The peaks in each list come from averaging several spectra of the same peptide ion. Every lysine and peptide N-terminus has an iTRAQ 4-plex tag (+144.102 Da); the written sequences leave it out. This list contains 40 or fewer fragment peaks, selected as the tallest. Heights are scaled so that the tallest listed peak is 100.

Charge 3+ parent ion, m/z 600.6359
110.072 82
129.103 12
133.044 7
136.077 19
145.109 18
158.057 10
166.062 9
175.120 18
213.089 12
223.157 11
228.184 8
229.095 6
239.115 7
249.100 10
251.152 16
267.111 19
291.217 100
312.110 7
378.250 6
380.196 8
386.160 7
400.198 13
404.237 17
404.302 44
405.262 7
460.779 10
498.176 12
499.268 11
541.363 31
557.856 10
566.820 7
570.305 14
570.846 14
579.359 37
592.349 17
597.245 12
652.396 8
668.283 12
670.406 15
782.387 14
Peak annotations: y1 +K at 291.217, y2 +I at 404.302, y3 +H at 541.363, y4 +E at 670.406, y5^2 +H at 404.237, y6^2 +I at 460.779, y8^2 +PD at 566.820, b1 +S[Phospho] at 312.110, b3 +GE at 498.176, b4 +V at 597.245, b5 +A at 668.283, y4-H2O at 652.396, b3-H3PO4 at 400.198, b4-H3PO4 at 499.268, b5-H3PO4 at 570.305, b7-H3PO4 at 782.387, int PD at 213.089, int IH-CO at 223.157, int HE-CO at 239.115, int HE-H2O at 249.100, int IH at 251.152, int HE at 267.111, int IHE at 380.196, imm H at 110.072, intact tag at 145.109
Rank 1: S[Phospho]GEVAPDIHEHIK
Match probability: 99%
PTMs: phosphorylation on S1; Share of listed intensity explained: 73%; Order taken from the database: G2-E3, P6-D7

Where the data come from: This one is from Plasmodium falciparum. Fragmentation | HCD.